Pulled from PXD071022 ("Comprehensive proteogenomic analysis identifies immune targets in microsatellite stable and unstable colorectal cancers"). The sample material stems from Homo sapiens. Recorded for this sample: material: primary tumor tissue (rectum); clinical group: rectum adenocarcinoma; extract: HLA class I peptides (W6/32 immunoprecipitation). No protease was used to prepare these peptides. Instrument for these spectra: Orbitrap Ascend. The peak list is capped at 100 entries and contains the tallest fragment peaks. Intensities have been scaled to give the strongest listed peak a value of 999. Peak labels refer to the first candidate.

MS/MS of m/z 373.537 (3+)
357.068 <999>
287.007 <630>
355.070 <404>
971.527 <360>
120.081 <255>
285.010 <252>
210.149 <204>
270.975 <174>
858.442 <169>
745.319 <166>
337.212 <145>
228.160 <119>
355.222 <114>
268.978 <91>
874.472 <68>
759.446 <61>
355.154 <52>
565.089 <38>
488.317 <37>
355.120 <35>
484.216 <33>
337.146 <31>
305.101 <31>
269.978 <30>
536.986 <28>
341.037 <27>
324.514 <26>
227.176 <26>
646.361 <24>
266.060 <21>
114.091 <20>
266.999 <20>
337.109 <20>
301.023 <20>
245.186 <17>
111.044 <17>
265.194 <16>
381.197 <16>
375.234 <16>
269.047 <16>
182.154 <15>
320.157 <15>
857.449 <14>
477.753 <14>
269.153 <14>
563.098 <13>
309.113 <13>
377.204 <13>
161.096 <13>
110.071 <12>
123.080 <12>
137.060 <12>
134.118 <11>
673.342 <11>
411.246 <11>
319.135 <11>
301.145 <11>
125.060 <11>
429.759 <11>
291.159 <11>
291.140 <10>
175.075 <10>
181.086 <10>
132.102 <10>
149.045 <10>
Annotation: 132.10 [y1 +L], 375.23 [y3 +RS], 488.32 [y4 +L], 759.45 [y6 +RD], 874.47 [y7 +D], 971.53 [y8 +P], 324.51 [y8³⁺], 114.09 [y1-H2O], 857.45 [y7-NH3], 477.75 [y8-NH3²⁺], 120.08 [imm. F]
Assignment: FPDRDLRSL
Confidence: high, 99%
Other contenders: none
Formula: C49H79N15O15 | Theoretical neutral mass: 1117.5880 Da | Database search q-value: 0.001 | Neutral mass: 1117.589 Da